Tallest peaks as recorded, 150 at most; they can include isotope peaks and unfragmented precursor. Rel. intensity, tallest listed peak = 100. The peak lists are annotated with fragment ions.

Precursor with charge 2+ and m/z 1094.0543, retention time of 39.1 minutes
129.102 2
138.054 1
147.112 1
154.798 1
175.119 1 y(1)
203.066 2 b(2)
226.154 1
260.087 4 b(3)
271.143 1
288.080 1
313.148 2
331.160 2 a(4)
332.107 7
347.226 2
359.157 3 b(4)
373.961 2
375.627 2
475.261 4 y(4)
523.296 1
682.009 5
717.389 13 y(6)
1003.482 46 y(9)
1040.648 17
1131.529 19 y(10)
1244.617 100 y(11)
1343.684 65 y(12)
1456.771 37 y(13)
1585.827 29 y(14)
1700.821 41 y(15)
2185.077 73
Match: SDGVKDELVLQGNDLENVSR
Confidence: 0.90
Formula: C90H151N27O36 | Calculated mass: 2186.0815 Da | Precursor mass error: +5.7 ppm | Intensity explained: 76% | Backbone bonds with an ion: 13 of 19 | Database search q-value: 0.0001 | Source protein: Large ribosomal subunit protein uL6 alpha-beta domain-containing protein (CHLRE_12g494050v5, A8JDP4) | Location: 138-157 | Neutral mass: 2186.094 Da | Order taken from the database: S1-D2, G12-D14, L15-E16, N17-S19

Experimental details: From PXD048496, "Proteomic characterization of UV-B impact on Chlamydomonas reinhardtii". This sample is of Chlamydomonas reinhardtii origin. The sample: material: cells, membrane-enriched pellet; treatment: control (UV-B blocked); time: 16 h; medium: High Salt Medium. Proteins were subjected to digestion with trypsin. MS used: Q Exactive HF.